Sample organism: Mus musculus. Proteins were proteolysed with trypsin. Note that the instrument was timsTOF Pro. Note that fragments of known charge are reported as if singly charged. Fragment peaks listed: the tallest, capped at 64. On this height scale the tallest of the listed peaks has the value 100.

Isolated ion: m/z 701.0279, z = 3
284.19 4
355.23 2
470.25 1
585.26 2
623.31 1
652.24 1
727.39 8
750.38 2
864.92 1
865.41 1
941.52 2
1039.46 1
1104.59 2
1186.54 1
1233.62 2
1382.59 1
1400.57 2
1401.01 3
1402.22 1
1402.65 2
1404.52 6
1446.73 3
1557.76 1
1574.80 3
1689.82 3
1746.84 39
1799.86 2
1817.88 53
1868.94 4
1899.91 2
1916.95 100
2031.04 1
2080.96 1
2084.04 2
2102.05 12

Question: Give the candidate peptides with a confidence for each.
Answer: AIVAGDQNVEYK[hydroxyisobutyryl]GTVWHK, fairly high, 90%

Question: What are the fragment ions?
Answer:
284.19 b3
355.23 b4
470.25 y3
727.39 y6
864.92 y14-H2O²⁺
865.41 y14-NH3²⁺
941.52 y7
1104.59 y8
1233.62 y9
1446.73 y11
1557.76 y12-NH3
1574.80 y12
1689.82 y13
1746.84 y14
1799.86 b16-H2O
1817.88 b16
1899.91 y16-NH3
1916.95 y16

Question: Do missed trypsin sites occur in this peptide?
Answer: None present.